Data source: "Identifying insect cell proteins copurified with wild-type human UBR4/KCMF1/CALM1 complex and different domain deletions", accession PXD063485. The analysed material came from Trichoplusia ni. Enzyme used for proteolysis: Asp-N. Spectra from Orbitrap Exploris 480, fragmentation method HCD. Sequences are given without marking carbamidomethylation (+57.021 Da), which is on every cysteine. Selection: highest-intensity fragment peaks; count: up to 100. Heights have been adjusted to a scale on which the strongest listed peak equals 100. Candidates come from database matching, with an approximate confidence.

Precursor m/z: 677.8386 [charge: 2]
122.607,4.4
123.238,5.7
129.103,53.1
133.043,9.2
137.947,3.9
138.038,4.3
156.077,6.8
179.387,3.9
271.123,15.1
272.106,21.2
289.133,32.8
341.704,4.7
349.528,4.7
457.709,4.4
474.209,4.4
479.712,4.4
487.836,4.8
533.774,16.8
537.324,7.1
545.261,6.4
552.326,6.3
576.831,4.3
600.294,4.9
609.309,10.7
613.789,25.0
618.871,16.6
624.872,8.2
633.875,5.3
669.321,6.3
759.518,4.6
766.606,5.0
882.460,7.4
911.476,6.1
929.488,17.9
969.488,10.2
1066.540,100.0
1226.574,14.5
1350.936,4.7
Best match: KCPSSSGNPKRH
Confidence in the match: 0.99
Competing matches: none found
Molecular formula: C54H91N21O18S
Monoisotopic mass: 1353.6572 Da
Mass error: +4.0 ppm
Share of listed intensity explained: 57%
Bond coverage: 6 of 11
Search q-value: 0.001
Protein match: Protein LSM12 homolog A-like (LOC113491639, A0A7E5V8A1)
Residues: 42-53
Ions assigned: 156.08 (y1 +H), 537.32 (y4 +PKR), 882.46 (y8), 969.49 (y9 +S), 1066.54 (y10 +P), 533.77 (y10++), 1226.57 (y11 +C), 613.79 (y11++), 289.13 (b2 +KC), 271.12 (b2-H2O), 272.11 (b2-NH3), 669.32 (parent-NH3++), 133.04 (imm(C(cam)))